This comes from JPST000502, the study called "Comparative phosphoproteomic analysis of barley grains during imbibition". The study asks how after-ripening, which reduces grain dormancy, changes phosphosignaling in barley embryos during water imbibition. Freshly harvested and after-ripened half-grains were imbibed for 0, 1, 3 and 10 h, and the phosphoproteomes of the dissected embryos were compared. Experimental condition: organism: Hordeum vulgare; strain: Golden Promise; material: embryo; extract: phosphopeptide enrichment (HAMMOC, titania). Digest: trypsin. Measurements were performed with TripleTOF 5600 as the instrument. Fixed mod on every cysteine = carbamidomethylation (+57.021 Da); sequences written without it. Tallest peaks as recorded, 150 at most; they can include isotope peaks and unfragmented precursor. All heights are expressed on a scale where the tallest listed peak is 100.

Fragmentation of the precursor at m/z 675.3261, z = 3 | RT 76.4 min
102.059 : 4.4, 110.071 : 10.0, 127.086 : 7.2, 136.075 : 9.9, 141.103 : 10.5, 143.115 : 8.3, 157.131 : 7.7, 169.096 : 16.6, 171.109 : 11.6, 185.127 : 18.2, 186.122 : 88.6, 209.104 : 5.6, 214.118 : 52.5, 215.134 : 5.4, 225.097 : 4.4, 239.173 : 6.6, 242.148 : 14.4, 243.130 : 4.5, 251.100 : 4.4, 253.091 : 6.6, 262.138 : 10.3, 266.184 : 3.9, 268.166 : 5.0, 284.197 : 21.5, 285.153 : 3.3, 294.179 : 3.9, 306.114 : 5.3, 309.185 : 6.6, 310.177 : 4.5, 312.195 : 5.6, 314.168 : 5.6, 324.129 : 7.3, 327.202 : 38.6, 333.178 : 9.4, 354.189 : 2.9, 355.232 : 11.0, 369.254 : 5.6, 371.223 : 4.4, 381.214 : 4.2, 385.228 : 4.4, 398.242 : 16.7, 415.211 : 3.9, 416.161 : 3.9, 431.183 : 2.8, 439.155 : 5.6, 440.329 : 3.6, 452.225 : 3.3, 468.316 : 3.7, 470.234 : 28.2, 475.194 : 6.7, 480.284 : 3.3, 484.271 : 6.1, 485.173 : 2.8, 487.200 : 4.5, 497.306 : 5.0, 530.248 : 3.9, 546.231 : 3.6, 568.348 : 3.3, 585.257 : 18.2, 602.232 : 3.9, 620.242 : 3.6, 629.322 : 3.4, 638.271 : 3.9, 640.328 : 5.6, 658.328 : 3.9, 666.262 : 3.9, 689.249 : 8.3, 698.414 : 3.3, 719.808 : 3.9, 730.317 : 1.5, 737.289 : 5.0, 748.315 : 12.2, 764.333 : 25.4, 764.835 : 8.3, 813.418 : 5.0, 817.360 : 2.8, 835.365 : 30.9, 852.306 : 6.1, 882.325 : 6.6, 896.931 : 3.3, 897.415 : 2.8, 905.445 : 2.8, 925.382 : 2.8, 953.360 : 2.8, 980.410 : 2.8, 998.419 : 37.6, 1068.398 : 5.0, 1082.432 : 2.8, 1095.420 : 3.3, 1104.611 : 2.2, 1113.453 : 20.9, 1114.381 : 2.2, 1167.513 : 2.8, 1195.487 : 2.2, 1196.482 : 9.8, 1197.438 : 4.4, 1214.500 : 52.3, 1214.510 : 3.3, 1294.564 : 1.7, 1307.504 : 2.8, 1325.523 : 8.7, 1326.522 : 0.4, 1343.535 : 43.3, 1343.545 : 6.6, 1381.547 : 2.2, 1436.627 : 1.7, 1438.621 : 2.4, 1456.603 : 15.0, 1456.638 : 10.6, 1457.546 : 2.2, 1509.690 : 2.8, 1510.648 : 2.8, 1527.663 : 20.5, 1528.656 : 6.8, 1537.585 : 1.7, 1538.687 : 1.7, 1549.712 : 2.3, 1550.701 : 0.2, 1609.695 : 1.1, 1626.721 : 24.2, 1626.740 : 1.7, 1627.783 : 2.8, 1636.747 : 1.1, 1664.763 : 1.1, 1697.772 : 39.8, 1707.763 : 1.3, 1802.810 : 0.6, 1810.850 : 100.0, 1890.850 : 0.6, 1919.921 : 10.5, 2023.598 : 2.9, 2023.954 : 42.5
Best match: NVLAVALETDYSYDHADK (99%)
Elemental formula: C89H134N22O32
Error: +1.5 ppm
Cleavages seen: 15 of 17
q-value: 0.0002
Precursor neutral mass: 2022.956 Da
Stretches of unproven order: N1-V2, D17-K18
Fragment matches: Imm-H = 110.07, Imm-Y = 136.08, internal-LA = 185.13, a2 = 186.12, internal-HA = 209.10, b2 = 214.12, internal-DH-CO = 225.10, internal-AVA = 242.15, internal-DH = 253.09, y2 = 262.14, internal-VLA = 284.20, b3-NH3 = 310.18, internal-ALE = 314.17, internal-DHA = 324.13, b3 = 327.20, y3 = 333.18, internal-LAVA = 355.23, b4-NH3 = 381.21, b4 = 398.24, internal-DHAD = 439.16, y4-H2O = 452.23, y4 = 470.23, b5-NH3 = 480.28, b5 = 497.31, b6 = 568.35, y5 = 585.26, y12-H2O++ = 719.81, y6-H2O = 730.32, y6 = 748.32, y13++ = 764.33, y13++ 13C = 764.84, y7-H2O = 817.36, y7 = 835.37, y16-H2O++ = 896.93, y16-NH3++ = 897.42, y8-H2O = 980.41, y8 = 998.42, y9-H2O = 1095.42, y9 = 1113.45, y10-H2O = 1196.48, y10 = 1214.50, y11-H2O = 1325.52, y11-H2O 13C = 1326.52, y11 = 1343.54, y12-H2O = 1438.62, y12 = 1456.64, y13-NH3 = 1510.65, y13 = 1527.66, y13 13C = 1528.66, y14-NH3 = 1609.70, y14 = 1626.72, y15 = 1697.77, y16 = 1810.85, parent = 2023.95